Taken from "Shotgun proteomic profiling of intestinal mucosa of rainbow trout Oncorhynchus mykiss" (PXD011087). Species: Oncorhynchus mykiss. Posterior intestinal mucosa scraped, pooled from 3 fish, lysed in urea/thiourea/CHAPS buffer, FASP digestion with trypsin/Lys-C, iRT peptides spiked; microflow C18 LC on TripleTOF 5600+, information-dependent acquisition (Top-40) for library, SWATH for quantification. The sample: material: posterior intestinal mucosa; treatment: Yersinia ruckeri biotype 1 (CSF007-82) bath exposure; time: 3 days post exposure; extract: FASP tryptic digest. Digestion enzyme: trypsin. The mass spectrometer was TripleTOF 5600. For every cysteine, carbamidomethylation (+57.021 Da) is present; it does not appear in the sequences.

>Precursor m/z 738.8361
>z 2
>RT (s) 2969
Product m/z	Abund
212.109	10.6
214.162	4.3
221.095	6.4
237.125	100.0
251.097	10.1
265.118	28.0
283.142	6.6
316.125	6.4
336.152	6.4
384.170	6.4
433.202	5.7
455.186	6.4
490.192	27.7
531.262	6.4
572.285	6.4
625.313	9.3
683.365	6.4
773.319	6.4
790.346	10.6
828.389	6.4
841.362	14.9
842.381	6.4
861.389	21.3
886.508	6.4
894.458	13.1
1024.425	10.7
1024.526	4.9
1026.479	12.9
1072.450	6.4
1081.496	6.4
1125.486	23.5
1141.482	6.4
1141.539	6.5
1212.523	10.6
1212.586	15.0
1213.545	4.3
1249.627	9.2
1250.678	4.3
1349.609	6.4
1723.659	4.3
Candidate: TYADGKPNYDYGL (0.90)
Modifications: none
Theoretical neutral mass: 1475.6569 Da
Explained intensity: 47%
From protein: Glutathione S-transferase omega (GSTO1, C1BFM5)
Observed mass: 1475.658 Da
Order not shown by the fragments: T1-Y2, G5-K6, P7-D10, Y11-L13
Interpreted peaks: a2 = 237.125; b2 = 265.118; b5-H2O = 490.192; b10 = 1125.486; y7 = 841.362; y9 = 1026.479; y10 = 1141.539; b3 = 336.152